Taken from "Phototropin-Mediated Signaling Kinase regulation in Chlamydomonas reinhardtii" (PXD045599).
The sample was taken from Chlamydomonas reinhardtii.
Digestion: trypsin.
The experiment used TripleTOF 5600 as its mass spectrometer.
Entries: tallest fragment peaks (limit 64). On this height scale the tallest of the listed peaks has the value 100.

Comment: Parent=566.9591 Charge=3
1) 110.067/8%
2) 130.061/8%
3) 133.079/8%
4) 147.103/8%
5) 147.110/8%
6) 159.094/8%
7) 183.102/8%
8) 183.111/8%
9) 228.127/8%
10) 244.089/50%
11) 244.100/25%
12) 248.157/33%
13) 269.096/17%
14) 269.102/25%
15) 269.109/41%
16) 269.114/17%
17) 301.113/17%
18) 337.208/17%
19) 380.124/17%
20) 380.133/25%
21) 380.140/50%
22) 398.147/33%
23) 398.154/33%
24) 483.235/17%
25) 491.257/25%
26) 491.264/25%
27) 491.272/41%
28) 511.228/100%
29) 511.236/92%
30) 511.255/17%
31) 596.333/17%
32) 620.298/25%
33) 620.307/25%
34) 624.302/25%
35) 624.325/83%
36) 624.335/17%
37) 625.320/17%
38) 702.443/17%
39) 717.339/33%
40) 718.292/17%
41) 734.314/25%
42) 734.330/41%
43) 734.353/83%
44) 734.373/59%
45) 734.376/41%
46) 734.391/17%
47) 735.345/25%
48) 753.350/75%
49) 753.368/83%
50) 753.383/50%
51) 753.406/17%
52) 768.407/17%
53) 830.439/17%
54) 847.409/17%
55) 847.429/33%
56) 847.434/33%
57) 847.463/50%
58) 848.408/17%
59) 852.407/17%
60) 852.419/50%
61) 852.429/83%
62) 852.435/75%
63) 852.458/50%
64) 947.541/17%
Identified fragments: 159.094 -> immonium W, 248.157 -> y2, 269.109 -> b2, 301.113 -> int. NEG, 380.140 -> b3-H2O, 398.147 -> b3, 491.264 -> y4, 511.236 -> b4, 620.307 -> y5, 624.302 -> b11-H2O^2, 624.325 -> b5, 717.339 -> b12-H2O^2, 734.353 -> y6, 735.345 -> b6-H2O, 753.368 -> b6, 847.429 -> y7, 852.429 -> b7
Peptide candidates:
1. HMEIIEVINEGWTK (0.99)
Modifications: none; Mass error: +6.3 ppm; Cleavages seen: 10 of 13; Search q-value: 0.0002